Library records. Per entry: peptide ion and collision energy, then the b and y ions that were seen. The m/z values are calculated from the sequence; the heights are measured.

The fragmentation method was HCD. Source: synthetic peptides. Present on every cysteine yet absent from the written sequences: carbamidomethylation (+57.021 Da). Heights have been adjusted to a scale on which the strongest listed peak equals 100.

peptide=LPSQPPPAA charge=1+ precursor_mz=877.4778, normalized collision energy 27
258.145 4 y3
355.198 10 y4
426.235 6 b4
452.250 100 y5
523.287 7 b5
620.340 2 b6
764.394 2 y8
788.430 2 b8

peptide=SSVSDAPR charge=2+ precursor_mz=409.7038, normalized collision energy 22
175.071 22 b2
175.119 2 y1
272.172 4 y2
274.140 6 b3
322.672 17 y6 2+
343.209 14 y3
361.172 4 b4
458.236 20 y4
545.268 100 y5
644.336 39 y6
731.368 3 y7

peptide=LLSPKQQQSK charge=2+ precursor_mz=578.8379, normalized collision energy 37
147.113 23 y1
227.175 79 b2
234.145 31 y2
314.207 9 b3
373.711 24 y6 2+
422.238 88 y7 2+
465.754 60 y8 2+
490.262 21 y4
522.296 8 y9 2+
618.321 43 y5
746.416 32 y6
843.468 100 y7
930.500 73 y8

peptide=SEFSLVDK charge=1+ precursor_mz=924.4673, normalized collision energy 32
147.113 24 y1
217.082 100 b2
262.140 86 y2
361.208 84 y3
364.150 69 b3
451.182 85 b4
474.292 56 y4
561.324 53 y5
564.266 49 b5
708.393 39 y6

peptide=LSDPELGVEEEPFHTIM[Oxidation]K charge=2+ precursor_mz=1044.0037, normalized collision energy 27
294.148 11 y2
316.150 5 b3
407.232 7 y3
508.280 12 y4
542.246 24 b5
645.339 9 y5
655.330 31 b6
712.351 11 b7
716.842 4 y12 2+
773.385 10 y13 2+
811.420 18 b8
886.432 100 y15 2+
889.460 29 y7
940.462 5 b9
943.946 14 y16 2+
987.462 5 y17 2+
1018.503 13 y8
1069.505 4 b10
1147.545 12 y9
1198.547 7 b11
1276.588 32 y10
1375.656 12 y11
1432.678 38 y12
1442.669 3 b13
1545.762 10 y13
1579.728 6 b14
1793.859 4 b16

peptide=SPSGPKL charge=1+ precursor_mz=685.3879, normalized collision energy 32
185.092 20 b2
260.197 16 y2
329.146 11 b4
357.250 76 y3
414.271 100 y4
426.198 8 b5
501.303 47 y5
554.293 46 b6
598.356 44 y6

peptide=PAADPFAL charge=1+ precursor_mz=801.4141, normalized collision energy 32
169.097 18 b2
203.139 3 y2
240.134 16 b3
350.207 6 y3
355.161 100 b4
447.260 51 y4
452.214 10 b5
562.287 4 y5
599.282 12 b6
670.320 18 b7

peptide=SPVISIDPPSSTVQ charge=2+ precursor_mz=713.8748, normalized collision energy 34
147.076 100 y1
185.092 18 b2
246.145 24 y2
284.160 52 b3
347.193 1 y3
397.245 27 b4
484.277 15 b5
597.361 3 b6
618.309 3 y6
712.388 52 b7
715.362 29 y7
809.440 12 b8
830.389 1 y8
993.525 6 b10
1080.557 3 b11
1181.605 4 b12
1280.673 2 b13

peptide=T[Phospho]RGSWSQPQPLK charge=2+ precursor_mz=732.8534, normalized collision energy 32
147.113 26 y1
260.197 8 y2
357.250 100 y3
485.308 2 y4
582.361 29 y5
642.346 22 y11 2+
797.452 5 y7
883.346 2 b7
1127.584 8 y10

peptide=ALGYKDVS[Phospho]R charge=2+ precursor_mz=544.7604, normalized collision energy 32
175.119 21 y1
185.128 100 b2
242.150 78 b3
405.213 17 b4
648.335 75 b6
904.392 9 y7

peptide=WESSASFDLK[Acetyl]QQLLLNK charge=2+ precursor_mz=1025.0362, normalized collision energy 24
147.113 18 y1
261.156 90 y2
316.129 71 b2
374.240 85 y3
403.161 17 b3
487.324 98 y4
561.230 26 b5
600.408 23 y5
781.878 20 b13 2+
856.525 70 y7
867.475 21 y15 2+
910.358 23 b8
1026.631 55 y8
1139.715 27 y9
1254.742 100 y10
1401.810 61 y11
1488.842 87 y12
1733.943 57 y15

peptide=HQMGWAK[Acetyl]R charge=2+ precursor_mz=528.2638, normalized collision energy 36
175.119 19 y1
266.125 30 b2
345.224 5 y2
397.165 1 b3
416.262 13 y3
602.341 6 y4
659.362 40 y5
711.303 1 b6
790.403 100 y6
918.461 64 y7

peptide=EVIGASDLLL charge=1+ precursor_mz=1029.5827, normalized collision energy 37
229.118 100 b2
245.186 7 y2
342.202 25 b3
399.224 12 b4
470.261 15 b5
557.293 14 b6
672.320 14 b7

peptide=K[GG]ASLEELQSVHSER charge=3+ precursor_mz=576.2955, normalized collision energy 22
175.119 6 y1
264.630 6 y4 2+
314.182 21 b2
357.680 7 y6 2+
391.194 12 y3
401.214 7 b3
421.709 7 y7 2+
443.237 5 b7 2+
478.251 12 y8 2+
507.267 8 b8 2+
528.253 22 y4
542.773 9 y9 2+
550.783 3 b9 2+
607.294 11 y10 2+
627.321 8 y5
643.341 3 b5
663.836 18 y11 2+
668.846 6 b11 2+
707.352 100 y12 2+
714.353 18 y6
742.871 21 y13 2+
772.384 19 b6
776.884 15 b13 2+
842.411 10 y7
885.468 10 b7
1013.526 4 b8